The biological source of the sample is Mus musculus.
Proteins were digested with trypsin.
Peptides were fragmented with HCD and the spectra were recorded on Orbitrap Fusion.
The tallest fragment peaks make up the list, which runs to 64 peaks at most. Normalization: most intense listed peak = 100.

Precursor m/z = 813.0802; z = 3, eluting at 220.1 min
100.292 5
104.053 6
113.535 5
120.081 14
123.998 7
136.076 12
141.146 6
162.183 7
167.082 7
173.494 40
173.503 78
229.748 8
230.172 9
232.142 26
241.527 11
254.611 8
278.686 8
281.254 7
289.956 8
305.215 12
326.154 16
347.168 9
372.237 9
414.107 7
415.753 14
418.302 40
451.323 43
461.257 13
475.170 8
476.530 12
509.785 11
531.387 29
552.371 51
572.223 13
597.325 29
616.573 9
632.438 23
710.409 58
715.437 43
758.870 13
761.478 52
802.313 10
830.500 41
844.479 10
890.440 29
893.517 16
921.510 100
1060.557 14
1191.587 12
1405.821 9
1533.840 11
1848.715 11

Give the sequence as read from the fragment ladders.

Precursor record: m/z 813.0802 | charge 3+ | neutral mass 2436.219 Da.

y-ion ladder, read starting at the C-terminus, from H2O plus a proton (19.018):
y1 451.323: +432.305 = K(+304.21)
y2 552.371: +101.048 = T
y3 715.437: +163.066 = Y
y4 844.479: +129.042 = E
y6 1060.557: +216.078 = a gap that fits D + T, or E + S (order open)
y7 1191.587: +131.030 = M
The whole peptide (MH+) lies 1245.64 above the last y ion, matching a gap that this step does not resolve

b series, read from the N-terminus, starting from a proton (1.007):
b1 418.302: +417.295 = L/I with the terminal +304.21
b2 531.387: +113.085 = L/I
b3 632.438: +101.051 = T
b4 761.478: +129.040 = E
b5 921.510: +160.032 = C(+57.02)

Given the precursor mass, the b ion at 921.510 and the y ion at 1191.587 break bonds that are 325.14 apart: a gap that this step does not resolve

The steps fix [TMTpro]-LLTEC[Carbamidomethyl]<gap 325.14>M<gap 216.078>EYTK[TMTpro], where a mass stands for residues that they leave open. I and L are not distinguished.

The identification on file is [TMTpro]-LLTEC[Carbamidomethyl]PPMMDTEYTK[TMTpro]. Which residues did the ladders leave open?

The gap of 325.14 is PPM, calculated 325.146.
The gap of 216.078 is DT, calculated 216.075.
The peptide's calculated mass is 2436.224 Da.

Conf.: secure
Peak labels: 451.323 y1 +K[TMTpro], 552.371 y2 +T, 715.437 y3 +Y, 844.479 y4 +E, 1060.557 y6 +DT, 1191.587 y7 +M, 758.870 y10^2 +PPM, 418.302 b1 +[TMTpro]-L, 531.387 b2 +L, 632.438 b3 +T, 761.478 b4 +E, 921.510 b5 +C[Carbamidomethyl], 893.517 a5, 326.154 internal PPM, 475.170 internal PMMD, 572.223 internal PPMMD, 104.053 imm M, 136.076 imm Y, 305.215 tag ion